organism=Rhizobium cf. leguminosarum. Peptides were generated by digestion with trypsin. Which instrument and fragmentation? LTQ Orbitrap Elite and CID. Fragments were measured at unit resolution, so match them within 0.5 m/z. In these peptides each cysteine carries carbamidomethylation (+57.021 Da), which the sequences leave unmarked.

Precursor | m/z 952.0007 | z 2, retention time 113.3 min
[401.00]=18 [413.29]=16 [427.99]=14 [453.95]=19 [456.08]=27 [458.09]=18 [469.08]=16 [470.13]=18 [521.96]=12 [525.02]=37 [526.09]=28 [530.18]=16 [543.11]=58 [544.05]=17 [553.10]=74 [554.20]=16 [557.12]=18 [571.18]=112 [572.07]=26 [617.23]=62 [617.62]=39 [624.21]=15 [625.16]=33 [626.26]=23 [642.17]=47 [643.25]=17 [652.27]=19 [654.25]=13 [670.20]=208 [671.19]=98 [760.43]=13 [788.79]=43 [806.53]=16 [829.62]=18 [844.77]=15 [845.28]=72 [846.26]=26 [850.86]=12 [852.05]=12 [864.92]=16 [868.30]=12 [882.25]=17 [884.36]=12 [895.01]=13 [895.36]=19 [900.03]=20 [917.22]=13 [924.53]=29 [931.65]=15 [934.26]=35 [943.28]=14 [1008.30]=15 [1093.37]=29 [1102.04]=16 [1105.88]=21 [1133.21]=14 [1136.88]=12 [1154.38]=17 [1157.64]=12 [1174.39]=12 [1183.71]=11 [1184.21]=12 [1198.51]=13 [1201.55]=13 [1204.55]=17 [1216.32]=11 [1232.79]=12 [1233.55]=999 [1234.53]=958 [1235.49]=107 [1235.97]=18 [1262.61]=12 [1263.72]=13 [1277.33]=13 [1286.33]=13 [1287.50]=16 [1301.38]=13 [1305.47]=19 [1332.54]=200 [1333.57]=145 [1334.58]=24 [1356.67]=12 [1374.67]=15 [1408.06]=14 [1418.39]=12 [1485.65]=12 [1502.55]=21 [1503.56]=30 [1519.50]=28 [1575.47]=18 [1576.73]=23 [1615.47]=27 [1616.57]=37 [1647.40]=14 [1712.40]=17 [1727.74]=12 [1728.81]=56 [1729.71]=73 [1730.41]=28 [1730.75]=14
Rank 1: DVLGWVPQYDLSEIIR
Posterior probability: 0.99
Formula: C88H135N21O26 | Precursor error: -1.0 ppm | Bonds covered: 7 of 15 | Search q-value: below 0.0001 | Neutral mass: 1901.987 Da
Matched peaks: a5 = 543.11, b5-H2O = 553.10, b5-H2O M+1 = 554.20, b5 = 571.18, b5 M+1 = 572.07, y5 = 617.23, a6 = 642.17, b6 = 670.20, b6 M+1 = 671.19, y13^2 = 788.79, y7 = 845.28, y7 M+1 = 846.26, y10 = 1233.55, y10 M+1 = 1234.53, y11 = 1332.54, y11 M+1 = 1333.57, b13 = 1502.55, b15 = 1728.81, b15 M+1 = 1729.71